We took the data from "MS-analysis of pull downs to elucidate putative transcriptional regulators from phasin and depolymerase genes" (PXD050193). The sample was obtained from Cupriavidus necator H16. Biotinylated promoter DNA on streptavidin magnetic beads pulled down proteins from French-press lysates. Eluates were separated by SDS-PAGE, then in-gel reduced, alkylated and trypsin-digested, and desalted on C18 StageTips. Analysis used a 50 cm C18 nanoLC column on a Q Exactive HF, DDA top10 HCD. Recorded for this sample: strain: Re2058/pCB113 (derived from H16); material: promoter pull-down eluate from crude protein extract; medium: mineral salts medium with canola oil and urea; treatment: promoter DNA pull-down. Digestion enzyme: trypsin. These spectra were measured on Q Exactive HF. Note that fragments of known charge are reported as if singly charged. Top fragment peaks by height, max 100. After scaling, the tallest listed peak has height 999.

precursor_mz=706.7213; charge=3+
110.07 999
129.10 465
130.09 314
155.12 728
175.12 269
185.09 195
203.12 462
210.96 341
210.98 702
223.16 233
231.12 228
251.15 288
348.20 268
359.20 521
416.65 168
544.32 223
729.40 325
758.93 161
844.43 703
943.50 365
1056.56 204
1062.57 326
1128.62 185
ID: VMPLHISNVALVDANGKPSR
Reliability: 90%
Runners-up: none in contention
Modifications: none
Elemental formula: C92H156N28O27S
Monoisotopic mass: 2117.1415 Da
Error: +0.2 ppm
Matched intensity: 62%
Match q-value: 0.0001
From protein: Large ribosomal subunit protein uL24 (rplX, Q0K630)
Residues: 60-79
Residues whose order the peaks leave open: V1-M2, P3-A10, A14-N15, G16-K17, P18-S19
Fragment annotation: y1 175.12; y3 359.20; y5 544.32; y7 729.40; y8 844.43; y9 943.50; b2 231.12; b10 1062.57; a2 203.12; int. PS 185.09; int. LH-28 223.16; int. LH 251.15; int. PLH 348.20; imm. H 110.07